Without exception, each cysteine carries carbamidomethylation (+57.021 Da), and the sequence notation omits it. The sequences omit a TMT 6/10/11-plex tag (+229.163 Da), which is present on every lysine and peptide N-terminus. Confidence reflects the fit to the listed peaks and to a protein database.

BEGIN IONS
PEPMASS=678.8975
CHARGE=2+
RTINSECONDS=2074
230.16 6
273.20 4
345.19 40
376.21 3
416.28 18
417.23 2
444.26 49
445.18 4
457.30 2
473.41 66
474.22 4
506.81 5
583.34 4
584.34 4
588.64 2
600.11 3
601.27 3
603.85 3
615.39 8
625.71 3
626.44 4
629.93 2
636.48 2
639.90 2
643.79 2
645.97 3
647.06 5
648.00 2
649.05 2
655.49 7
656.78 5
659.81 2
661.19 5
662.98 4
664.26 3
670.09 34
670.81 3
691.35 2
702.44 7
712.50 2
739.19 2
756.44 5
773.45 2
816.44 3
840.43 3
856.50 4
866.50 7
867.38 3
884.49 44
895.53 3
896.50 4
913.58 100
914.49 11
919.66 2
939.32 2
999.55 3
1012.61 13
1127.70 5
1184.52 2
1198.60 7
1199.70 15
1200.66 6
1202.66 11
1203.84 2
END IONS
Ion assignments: 345.19: b1 | 376.21: y1 | 416.28: a2 | 444.26: b2 | 445.18: b2 iso1 | 457.30: y6(2+) | 473.41: y2 | 474.22: y2 iso1 | 506.81: y7(2+) | 583.34: y3-H2O | 584.34: y3-NH3 | 601.27: y3 | 655.49: b4 | 670.09: p-H2O(2+) | 702.44: y4 | 756.44: b5 | 816.44: y5 | 856.50: a6 | 866.50: b6-H2O | 884.49: b6 | 895.53: y6-H2O | 896.50: y6-NH3 | 913.58: y6 | 914.49: y6 iso1 | 1012.61: y7
Likeliest peptide: DVPNTQPK [confident, 99%]
Calculated mass: 1355.7815 Da | Precursor error: -0.7 ppm | Intensity explained: 75% | Bonds covered: 7 of 7 | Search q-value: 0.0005 | Measured neutral mass: 1355.780 Da | Order taken from the database: none

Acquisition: organism=Homo sapiens. Conditions of this sample: fraction: 17. The peptides come from proteins digested with trypsin. Fragmentation: CID; instrument: Orbitrap Fusion Lumos. Fragment tolerance: 0.5 m/z.